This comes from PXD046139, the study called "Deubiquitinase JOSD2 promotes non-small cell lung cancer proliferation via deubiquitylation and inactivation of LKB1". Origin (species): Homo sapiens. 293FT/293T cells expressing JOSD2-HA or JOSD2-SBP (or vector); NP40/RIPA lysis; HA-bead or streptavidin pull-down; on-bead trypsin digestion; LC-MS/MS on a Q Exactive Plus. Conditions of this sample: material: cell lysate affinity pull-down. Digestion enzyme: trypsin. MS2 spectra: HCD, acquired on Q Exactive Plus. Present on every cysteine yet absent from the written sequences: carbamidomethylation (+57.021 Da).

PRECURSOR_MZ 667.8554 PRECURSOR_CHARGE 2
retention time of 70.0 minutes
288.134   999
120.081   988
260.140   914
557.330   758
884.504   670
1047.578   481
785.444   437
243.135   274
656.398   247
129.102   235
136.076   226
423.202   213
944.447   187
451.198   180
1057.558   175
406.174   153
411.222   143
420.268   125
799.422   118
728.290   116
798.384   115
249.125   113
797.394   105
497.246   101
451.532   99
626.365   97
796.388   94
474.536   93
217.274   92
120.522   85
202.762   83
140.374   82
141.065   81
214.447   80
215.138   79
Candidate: (+26)-NFYVEVPELAK
Confidence: 80%
Measured neutral mass: 1333.696 Da
Identified fragments:
* 120.081 = imm. F
* 129.102 = y1-H2O+
* 136.076 = imm. Y
* 141.065 = b1+
* 215.138 = internal-EL-CO
* 243.135 = internal-EL
* 260.140 = a2+
* 288.134 = b2+
* 411.222 = internal-PELA
* 423.202 = a3+
* 451.198 = b3+
* 557.330 = y5+
* 656.398 = y6+
* 785.444 = y7+
* 884.504 = y8+
* 1047.578 = y9+